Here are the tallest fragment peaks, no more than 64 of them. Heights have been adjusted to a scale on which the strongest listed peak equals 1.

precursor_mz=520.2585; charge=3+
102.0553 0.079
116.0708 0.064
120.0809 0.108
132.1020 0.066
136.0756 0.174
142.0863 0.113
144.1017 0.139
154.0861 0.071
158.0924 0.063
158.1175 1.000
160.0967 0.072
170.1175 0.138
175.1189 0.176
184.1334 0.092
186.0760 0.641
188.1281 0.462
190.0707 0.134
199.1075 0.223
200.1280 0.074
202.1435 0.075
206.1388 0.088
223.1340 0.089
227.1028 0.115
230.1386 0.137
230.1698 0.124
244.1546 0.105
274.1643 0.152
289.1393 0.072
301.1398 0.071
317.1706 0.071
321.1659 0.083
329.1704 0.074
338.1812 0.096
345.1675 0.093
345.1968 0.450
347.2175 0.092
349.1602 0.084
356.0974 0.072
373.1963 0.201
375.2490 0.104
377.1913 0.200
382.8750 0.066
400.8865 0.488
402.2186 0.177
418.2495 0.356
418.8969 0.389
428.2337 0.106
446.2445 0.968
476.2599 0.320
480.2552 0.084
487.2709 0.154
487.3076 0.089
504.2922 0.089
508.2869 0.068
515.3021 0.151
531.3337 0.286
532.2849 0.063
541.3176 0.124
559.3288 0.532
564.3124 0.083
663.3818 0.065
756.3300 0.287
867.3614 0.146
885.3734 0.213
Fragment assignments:
175.1189  y1 +R
338.1812  y2 +Y
345.1968  b1 +(tmt)-D
446.2445  b2 +T
559.3288  b3 +L
158.0924  y1-NH3
756.3300  y6-H2O
885.3734  y7-H2O
428.2337  b2-H2O
541.3176  b3-H2O
418.2495  a2
531.3337  a3
102.0553  immonium E
136.0756  immonium Y
230.1698  tag ion
Assignment: (tmt)-DTLPEDTGYYR, probable
Modified residues: a TMT 6/10/11-plex tag on the N-terminus | Share of listed intensity explained: 34% | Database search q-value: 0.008 | Protein: Titin (Ttn, A2ASS6) | Location: 33645-33655 | Organism: Mus musculus | Observed mass: 1557.754 Da

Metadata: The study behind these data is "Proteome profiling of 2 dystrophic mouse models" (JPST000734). organism=Mus musculus. Conditions of this sample: strain: C57BL/6 background; material: tibialis anterior muscle; health: mixed: healthy and Duchenne muscular dystrophy models; time: 16 weeks of age; multiplexed genotypes: wild type, mdx, mdx52 (3 mice each); fraction: IEF fraction 10. Enzyme used for proteolysis: trypsin. Measured on Q Exactive (HCD).